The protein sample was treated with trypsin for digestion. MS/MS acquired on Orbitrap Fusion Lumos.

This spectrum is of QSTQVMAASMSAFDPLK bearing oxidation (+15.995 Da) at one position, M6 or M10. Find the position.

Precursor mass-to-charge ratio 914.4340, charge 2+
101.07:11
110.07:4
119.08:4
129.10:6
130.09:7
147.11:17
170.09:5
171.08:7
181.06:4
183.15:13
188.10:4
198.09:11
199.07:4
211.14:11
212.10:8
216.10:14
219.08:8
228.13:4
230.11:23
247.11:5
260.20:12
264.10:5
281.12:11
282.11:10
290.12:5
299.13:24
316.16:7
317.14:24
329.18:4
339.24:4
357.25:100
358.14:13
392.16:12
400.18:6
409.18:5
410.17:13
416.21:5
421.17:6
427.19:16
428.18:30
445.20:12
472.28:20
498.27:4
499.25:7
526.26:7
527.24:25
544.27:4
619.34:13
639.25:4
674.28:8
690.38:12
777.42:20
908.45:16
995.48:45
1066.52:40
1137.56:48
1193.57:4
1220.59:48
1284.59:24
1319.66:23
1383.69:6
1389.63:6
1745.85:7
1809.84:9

For y9 at 995.48, y10 at 1066.52 and y11 at 1137.56, M6 gives a match and placement on M10 gives none. M6 is the modified position, so the peptide reads QSTQVM[Oxidation]AASMSAFDPLK.

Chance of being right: 0.99
Peaks accounted for: a1 (101.07); y1-H2O (129.10); y1-NH3 (130.09); y1 (147.11); internal PL-CO (183.15); a2 (188.10); b2-H2O (198.09); b2-NH3 (199.07); internal PL (211.14); internal TQ-H2O (212.10); b2 (216.10); internal M[Oxidation]A (219.08); internal QV (228.13); internal TQ (230.11); internal VM[Oxidation] (247.11); y2 (260.20); internal M[Oxidation]AA (290.12); b3-H2O (299.13); b3 (317.14); internal TQV (329.18); y3-H2O (339.24); y3 (357.25); internal SAFD (421.17); b4-H2O (427.19); b4-NH3 (428.18); b4 (445.20); y4 (472.28); b5-H2O (526.26); b5-NH3 (527.24); b5 (544.27); y5 (619.34); b6-NH3 (674.28); y6 (690.38); y7 (777.42); y8 (908.45); y9 (995.48); y10 (1066.52); y11 (1137.56); y12-CH4SO (1220.59); y12 (1284.59); y13-CH4SO (1319.66)